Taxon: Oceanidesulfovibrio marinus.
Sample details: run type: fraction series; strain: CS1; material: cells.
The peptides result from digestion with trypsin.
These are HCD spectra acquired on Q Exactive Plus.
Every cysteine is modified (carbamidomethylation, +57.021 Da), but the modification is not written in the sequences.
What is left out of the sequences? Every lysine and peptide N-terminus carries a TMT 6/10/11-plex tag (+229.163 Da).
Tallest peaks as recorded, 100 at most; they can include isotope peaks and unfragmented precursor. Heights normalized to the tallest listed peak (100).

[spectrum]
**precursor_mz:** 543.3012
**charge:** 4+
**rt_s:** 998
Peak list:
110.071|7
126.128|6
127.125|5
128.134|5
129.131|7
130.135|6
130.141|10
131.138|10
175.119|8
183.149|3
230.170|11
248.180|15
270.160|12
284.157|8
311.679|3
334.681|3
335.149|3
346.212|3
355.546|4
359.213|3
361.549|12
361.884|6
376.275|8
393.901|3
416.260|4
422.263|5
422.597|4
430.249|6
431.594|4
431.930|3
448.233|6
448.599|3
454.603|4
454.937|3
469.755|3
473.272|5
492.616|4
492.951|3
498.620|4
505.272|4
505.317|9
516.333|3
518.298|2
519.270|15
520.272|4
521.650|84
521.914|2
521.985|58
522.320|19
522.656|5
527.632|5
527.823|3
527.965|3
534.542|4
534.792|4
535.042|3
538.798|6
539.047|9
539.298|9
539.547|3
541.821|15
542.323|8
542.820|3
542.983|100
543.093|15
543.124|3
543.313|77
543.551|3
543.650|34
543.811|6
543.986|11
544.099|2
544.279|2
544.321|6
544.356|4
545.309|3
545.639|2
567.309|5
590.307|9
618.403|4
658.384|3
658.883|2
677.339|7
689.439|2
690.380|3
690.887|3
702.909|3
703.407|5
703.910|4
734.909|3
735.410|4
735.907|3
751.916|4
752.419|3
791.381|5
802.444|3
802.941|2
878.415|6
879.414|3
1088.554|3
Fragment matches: 110.071 Imm-H, 126.128 reporter, 127.125 reporter, 128.134 reporter, 129.131 reporter, 130.135 reporter, 130.141 reporter, 131.138 reporter, 175.119 y1, 230.170 intact tag, 284.157 b3²⁺, 334.681 b4²⁺, 335.149 y2, 359.213 b1, 361.549 b6³⁺, 361.884 b6³⁺ 13C, 393.901 b7³⁺, 430.249 b2, 431.594 b8³⁺, 431.930 b8³⁺ 13C, 448.233 y3, 498.620 b10³⁺, 516.333 internal-TGK, 519.270 y4, 520.272 y4 13C, 527.632 b11³⁺, 527.965 b11³⁺ 13C, 538.798 prec-H2O⁴⁺, 539.047 prec-NH3⁴⁺, 539.298 prec-NH3⁴⁺ 13C, 539.547 prec-NH3⁴⁺ 13C2, 567.309 b3, 590.307 y5, 677.339 y6, 751.916 y12²⁺, 752.419 y12²⁺ 13C, 791.381 y7, 802.444 y13²⁺, 802.941 y13²⁺ 13C, 878.415 y8, 879.414 y8 13C, 1088.554 y10
Candidates:
* EAHTGKPLSNSAALCR (secure)
Monoisotopic mass: 2169.1730 Da; Bonds covered: 14 of 15; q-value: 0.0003; Source protein: Glutamine-dependent NAD(+) synthetase (nadE, A0A6P1ZIT3); Protein positions: 88-103; Neutral mass: 2169.176 Da